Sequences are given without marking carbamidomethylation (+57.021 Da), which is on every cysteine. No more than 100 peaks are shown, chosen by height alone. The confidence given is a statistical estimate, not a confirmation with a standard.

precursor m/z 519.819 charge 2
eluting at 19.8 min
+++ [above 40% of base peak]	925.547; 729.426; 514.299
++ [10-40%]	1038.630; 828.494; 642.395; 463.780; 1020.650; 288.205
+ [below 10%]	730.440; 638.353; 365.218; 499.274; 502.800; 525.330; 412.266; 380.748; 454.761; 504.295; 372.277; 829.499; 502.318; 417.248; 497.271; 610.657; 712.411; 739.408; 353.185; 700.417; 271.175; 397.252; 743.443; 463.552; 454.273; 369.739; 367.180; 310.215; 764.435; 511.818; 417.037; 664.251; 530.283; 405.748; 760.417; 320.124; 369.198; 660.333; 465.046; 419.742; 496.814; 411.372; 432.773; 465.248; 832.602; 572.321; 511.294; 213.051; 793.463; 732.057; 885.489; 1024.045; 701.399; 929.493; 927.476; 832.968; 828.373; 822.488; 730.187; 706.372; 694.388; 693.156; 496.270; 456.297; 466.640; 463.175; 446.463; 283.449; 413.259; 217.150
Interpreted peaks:
- 288.21: y(2) +IR
- 417.25: y(3) +E
- 514.30: y(4) +P
- 642.40: y(5) +K
- 729.43: y(6) +S
- 365.22: y(6)++
- 828.49: y(7) +V
- 925.55: y(8) +P
- 310.22: b(3) +LPV
- 397.25: b(4) +S
- 271.18: y(2)-NH3
- 497.27: y(4)-NH3
- 712.41: y(6)-NH3
- 405.75: y(7)-H2O++
- 454.27: y(8)-H2O++
- 454.76: y(8)-NH3++
- 1038.63: precursor
- 638.35: int PVSKPE
- 829.50: y(7) isotope
Assignment: LPVSKPEIR
Probability correct: 0.99
Modifications: none | Calculated mass: 1037.6233 Da | Explained intensity: 74% | Cleavages seen: 7 of 8 | Species: Homo sapiens | Observed mass: 1037.623 Da | Termini: one end was not made by the enzyme

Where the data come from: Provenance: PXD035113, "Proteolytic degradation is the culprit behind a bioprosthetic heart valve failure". The sample comes from Homo sapiens. The digest was prepared with trypsin. For these measurements the instrument was maXis.